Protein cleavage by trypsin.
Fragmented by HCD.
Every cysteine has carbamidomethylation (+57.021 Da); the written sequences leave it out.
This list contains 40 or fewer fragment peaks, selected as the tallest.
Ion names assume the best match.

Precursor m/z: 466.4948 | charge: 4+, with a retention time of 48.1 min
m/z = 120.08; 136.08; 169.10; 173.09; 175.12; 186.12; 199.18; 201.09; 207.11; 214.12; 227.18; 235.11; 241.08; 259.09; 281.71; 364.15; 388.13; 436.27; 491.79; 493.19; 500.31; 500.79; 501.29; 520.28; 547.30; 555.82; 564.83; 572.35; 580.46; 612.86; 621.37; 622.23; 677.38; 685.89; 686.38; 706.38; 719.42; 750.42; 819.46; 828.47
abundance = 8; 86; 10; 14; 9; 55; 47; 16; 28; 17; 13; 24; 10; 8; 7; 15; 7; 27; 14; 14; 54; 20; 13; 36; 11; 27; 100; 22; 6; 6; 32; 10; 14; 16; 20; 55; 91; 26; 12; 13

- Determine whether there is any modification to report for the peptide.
  Modifications to report: none.

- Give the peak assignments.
  y7++ = 436.27, y8++ = 500.31, y9++ = 564.83, y10++ = 621.37, y11++ = 685.89, y12++ = 750.42, b2 = 235.11, b3 = 364.15, b4 = 493.19, b5 = 622.23, y8-NH3++ = 491.79, y9-H2O++ = 555.82, y10-NH3++ = 612.86, y11-NH3++ = 677.38, a2 = 207.11, internal-AE-CO = 173.09, internal-AE = 201.09, internal-EE-H2O = 241.08, internal-EE = 259.09, internal-EEE = 388.13, immonium Y = 136.08, y11++ 13C = 686.38

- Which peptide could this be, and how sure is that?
  YAEEELEQVREALRK (very high)

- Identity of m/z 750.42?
  The signal at m/z 750.42 corresponds to y12++, namely the last 12 residues (EELEQVREALRK), charge 2+.

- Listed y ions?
  y7, y8, y9, y10, y11 and y12.